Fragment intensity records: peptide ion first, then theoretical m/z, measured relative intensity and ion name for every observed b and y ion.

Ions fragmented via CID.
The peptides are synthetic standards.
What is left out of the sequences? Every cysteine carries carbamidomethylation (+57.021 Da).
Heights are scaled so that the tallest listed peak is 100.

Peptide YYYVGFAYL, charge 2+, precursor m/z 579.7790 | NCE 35
295.17 7 y2
327.13 4 b2
366.20 35 y3
490.20 26 b3
513.27 1 y4
570.29 100 y5
589.27 5 b4
646.29 2 b5
669.36 11 y6
793.36 80 b6
832.42 2 y7
864.39 12 b7
1027.46 18 b8

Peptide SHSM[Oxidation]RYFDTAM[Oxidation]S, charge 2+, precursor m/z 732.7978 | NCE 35
225.10 7 b2
253.09 8 y2
312.13 1 b3
324.12 4 y3
425.17 5 y4
540.20 5 y5
571.24 5 b9^2+
606.76 24 b10^2+
615.27 5 b5
680.28 100 b11^2+
687.27 7 y6
689.28 10 y11^2+
778.33 9 b6
850.33 2 y7
925.40 19 b7
1006.43 1 y8
1040.43 19 b8
1141.47 6 b9
1153.47 4 y9
1212.51 18 b10
1240.50 16 y10

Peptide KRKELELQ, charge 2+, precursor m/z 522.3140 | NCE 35
260.16 14 y2
285.20 3 b2
328.22 2 b5^2+
392.74 6 b6^2+
413.30 6 b3
449.28 100 b7^2+
458.27 13 y7^2+
502.29 4 y4
542.34 8 b4
655.42 9 b5
759.42 4 y6
784.47 27 b6
897.55 39 b7
915.53 3 y7

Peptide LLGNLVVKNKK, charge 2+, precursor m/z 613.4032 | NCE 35
227.18 9 b2
275.21 2 y2
284.20 22 b3
358.24 1 y6^2+
389.25 8 y3
398.24 2 b4
471.81 10 y8^2+
500.32 100 y9^2+
511.32 3 b5
517.35 1 y4
540.35 5 b10^2+
556.86 40 y10^2+
828.57 2 y7
837.56 8 b8
942.61 3 y8
951.60 4 b9
999.63 29 y9
1079.69 9 b10

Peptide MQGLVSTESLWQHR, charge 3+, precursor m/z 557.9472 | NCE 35
260.11 6 b2
317.13 1 b3
440.24 2 y3
529.28 2 b5
572.28 3 y9^2+
621.81 7 y10^2+
626.32 3 y4
678.36 2 y11^2+
706.87 100 y12^2+
770.90 15 y13^2+